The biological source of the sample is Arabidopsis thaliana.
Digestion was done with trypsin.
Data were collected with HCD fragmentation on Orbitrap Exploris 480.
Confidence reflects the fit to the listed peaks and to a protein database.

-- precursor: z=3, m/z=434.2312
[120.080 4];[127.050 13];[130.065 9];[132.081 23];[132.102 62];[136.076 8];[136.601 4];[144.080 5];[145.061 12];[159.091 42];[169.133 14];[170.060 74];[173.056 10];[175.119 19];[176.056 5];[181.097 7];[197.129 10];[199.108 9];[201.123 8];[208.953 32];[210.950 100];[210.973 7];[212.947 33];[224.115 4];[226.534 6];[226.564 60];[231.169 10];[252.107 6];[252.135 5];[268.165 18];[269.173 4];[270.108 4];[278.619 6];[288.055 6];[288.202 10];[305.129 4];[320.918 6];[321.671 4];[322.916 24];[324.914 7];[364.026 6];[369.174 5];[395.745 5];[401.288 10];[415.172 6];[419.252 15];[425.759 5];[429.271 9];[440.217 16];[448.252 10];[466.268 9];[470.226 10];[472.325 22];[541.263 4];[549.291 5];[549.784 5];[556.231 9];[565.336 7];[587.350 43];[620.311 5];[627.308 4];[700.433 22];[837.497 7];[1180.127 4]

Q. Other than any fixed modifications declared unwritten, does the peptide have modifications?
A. Nope.

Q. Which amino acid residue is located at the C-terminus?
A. Arginine, written R.

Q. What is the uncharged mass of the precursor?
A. That works out to 1299.672 Da: (m/z − 1.00728) × 3.

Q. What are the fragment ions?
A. 136.076 immonium Y; 159.091 immonium W; 175.119 y1+; 288.202 y2+; 401.288 y3+; 415.172 int YNH; 419.252 y7++; 472.325 y4+; 549.291 y9-NH3++; 587.350 y5+; 700.433 y6+; 837.497 y7+

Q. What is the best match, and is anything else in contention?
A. WYNHIDALLR
Chance of being right: 99%

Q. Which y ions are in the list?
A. y1, y2, y3, y4, y5, y6 and y7.

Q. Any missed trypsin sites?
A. Zero missed sites.

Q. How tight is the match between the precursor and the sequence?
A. With a calculated m/z of 434.2314, the error comes to -0.5 ppm.

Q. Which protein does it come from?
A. Elongation factor 1-delta 1 (At1g30230, P48006), residues 56 to 65 (other genes whose proteins hold it: 4).